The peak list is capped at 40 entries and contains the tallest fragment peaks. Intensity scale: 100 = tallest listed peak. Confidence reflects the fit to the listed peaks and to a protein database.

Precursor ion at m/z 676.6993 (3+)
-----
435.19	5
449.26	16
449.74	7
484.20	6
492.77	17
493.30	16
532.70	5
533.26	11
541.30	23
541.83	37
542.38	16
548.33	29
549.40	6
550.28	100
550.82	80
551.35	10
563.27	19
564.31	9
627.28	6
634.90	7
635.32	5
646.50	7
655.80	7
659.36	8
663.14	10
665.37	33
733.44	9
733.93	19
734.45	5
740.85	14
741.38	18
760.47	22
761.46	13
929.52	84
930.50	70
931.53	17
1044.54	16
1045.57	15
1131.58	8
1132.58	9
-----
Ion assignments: 563.27: y5, 929.52: y9, 1044.54: y10, 1131.58: y11, 634.90: y12++, 533.26: b2, 646.50: b3, 760.47: b4, 449.74: b5++, 492.77: b6++, 550.28: b7++, 627.28: b9++, 733.44: b11++, 659.36: y6-NH3, 564.31: y5 isotope, 761.46: b4 isotope
Peptide: [TMTpro]-VELNHSDPGVLPAGYR, firm
Mods: a TMTpro tag on the N-terminus; Precursor mass error: -0.0 ppm; Bonds covered: 8 of 15; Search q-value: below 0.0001; Precursor neutral mass: 2027.076 Da; Order not fixed by the main ion series: V1-E2, P8-G9, V10-L11, P12-R16

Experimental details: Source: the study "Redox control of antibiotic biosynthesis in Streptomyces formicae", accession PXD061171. organism=Streptomyces formicae. Sample details: material: whole-cell biomass; medium: SFM agar; time: 5 days growth. Enzyme used for proteolysis: trypsin. MS2 spectra: CID, acquired on Orbitrap Eclipse. Fragment m/z values are accurate only to about 0.5.